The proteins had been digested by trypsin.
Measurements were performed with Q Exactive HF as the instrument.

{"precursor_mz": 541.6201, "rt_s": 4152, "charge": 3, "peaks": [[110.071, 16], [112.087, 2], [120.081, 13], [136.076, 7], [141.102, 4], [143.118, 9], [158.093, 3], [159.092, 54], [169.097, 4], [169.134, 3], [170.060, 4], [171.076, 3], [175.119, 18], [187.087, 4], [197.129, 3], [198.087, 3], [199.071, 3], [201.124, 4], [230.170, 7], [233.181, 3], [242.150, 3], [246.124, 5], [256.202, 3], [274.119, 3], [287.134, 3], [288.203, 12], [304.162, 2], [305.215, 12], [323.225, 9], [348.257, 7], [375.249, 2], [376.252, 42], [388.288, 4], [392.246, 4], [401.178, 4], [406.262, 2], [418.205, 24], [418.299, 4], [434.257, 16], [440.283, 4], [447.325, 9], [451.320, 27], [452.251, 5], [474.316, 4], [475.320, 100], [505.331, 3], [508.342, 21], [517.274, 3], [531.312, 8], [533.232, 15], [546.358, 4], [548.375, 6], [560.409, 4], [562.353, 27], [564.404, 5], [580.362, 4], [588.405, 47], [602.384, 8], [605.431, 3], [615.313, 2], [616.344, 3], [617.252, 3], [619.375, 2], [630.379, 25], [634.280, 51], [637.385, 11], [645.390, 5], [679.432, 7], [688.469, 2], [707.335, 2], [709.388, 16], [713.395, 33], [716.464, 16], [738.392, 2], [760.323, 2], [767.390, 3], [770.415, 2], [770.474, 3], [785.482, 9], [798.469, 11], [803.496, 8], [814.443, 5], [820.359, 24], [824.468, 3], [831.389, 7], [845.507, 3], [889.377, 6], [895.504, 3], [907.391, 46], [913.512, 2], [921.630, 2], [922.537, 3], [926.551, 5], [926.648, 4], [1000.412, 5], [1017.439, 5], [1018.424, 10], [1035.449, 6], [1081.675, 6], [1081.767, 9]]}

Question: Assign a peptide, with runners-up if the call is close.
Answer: (+304.21)-AVLQSWTDNER
Assignment confidence: near certain, 99%

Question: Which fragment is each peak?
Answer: imm. R-17 at 112.087 | y1-17 at 158.093 | imm. W at 159.092 | y1 at 175.119 | LQ internal at 242.150 | SW-28 internal at 246.124 | SW internal at 274.119 | y2-17 at 287.134 | y2 at 304.162 | intact tag at 305.215 | a1 at 348.257 | b1 at 376.252 | y3-17 at 401.178 | y3 at 418.205 | a2 at 447.325 | b2 at 475.320 | y4 at 533.232 | a3 at 560.409 | b3 at 588.405 | y5-17 at 617.252 | y5 at 634.280 | a4 at 688.469 | b4 at 716.464 | b5-18 at 785.482 | b5 at 803.496 | y6 at 820.359 | y7-18 at 889.377 | y7 at 907.391 | y8-18 at 1017.439 | y8-17 at 1018.424 | y8 at 1035.449

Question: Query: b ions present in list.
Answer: b1, b2, b3, b4 and b5.

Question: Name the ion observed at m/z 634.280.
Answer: What appears at m/z 634.280 is y5, namely the last 5 residues (TDNER), charge 1+.

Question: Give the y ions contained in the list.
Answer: y1, y2, y3, y4, y5, y6, y7 and y8.

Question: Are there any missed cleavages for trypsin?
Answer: None present.